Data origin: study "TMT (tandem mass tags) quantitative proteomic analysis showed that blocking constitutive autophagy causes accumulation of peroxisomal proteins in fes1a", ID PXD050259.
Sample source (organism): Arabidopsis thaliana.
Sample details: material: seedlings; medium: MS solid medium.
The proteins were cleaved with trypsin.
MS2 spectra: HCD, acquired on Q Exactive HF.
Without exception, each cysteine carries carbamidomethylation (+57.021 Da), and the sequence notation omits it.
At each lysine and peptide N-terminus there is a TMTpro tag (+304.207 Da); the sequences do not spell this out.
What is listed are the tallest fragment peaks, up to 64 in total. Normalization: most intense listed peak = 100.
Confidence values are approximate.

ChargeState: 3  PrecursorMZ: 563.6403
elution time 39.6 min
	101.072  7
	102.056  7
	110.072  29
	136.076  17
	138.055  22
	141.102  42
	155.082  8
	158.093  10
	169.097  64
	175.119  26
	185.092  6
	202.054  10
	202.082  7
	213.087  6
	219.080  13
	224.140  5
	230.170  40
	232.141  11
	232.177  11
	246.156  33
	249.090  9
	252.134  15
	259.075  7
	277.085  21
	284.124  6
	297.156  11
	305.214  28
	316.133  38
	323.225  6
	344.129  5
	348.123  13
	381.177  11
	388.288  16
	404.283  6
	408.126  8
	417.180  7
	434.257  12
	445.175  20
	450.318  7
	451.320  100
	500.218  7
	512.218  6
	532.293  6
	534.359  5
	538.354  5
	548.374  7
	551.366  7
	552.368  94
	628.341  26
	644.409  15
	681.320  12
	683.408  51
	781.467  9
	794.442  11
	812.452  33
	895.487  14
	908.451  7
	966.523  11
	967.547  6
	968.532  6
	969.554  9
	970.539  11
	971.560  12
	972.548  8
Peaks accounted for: y1 at 175.119 | y6 at 644.409 | y7 at 781.467 | b1 at 434.257 | b3 at 681.320 | b5 at 908.451 | y1-17 at 158.093 | imm. Q at 101.072 | imm. E at 102.056 | imm. H at 110.072 | tag ion at 305.214
Candidate: ECSVQHSIVGIR (prob. 90%)
Monoisotopic mass: 1687.9000 Da
Error: -0.6 ppm
Intensity explained: 15%
Cleavages seen: 5 of 11
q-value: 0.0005